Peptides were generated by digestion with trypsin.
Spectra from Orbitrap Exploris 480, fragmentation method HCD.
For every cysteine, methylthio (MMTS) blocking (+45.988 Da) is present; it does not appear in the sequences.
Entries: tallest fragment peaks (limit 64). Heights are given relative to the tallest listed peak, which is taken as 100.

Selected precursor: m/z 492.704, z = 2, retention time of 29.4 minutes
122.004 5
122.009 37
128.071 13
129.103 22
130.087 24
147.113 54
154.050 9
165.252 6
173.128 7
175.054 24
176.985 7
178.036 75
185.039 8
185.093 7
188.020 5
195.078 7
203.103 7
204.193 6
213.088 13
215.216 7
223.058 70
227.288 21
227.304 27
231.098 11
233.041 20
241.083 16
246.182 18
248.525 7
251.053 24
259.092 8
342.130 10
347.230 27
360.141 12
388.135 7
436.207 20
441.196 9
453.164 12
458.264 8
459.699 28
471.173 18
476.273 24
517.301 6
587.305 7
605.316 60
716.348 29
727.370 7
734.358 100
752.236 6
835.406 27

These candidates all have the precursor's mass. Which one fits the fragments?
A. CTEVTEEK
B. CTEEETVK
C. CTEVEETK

Option B.

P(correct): 0.99
Identified fragments: 122.009 a(1) | 129.103 y(1)-H2O | 130.087 y(1)-NH3 | 147.113 y(1) | 203.103 int. TE-CO | 213.088 int. TE-H2O | 223.058 a(2) | 231.098 int. TE | 233.041 b(2)-H2O | 241.083 int. EE-H2O | 246.182 y(2) | 251.053 b(2) | 259.092 int. EE | 342.130 int. TEE-H2O | 347.230 y(3) | 360.141 int. TEE | 388.135 int. EEE | 458.264 y(4)-H2O | 476.273 y(4) | 587.305 y(5)-H2O | 605.316 y(5) | 716.348 y(6)-H2O | 734.358 y(6) | 835.406 y(7)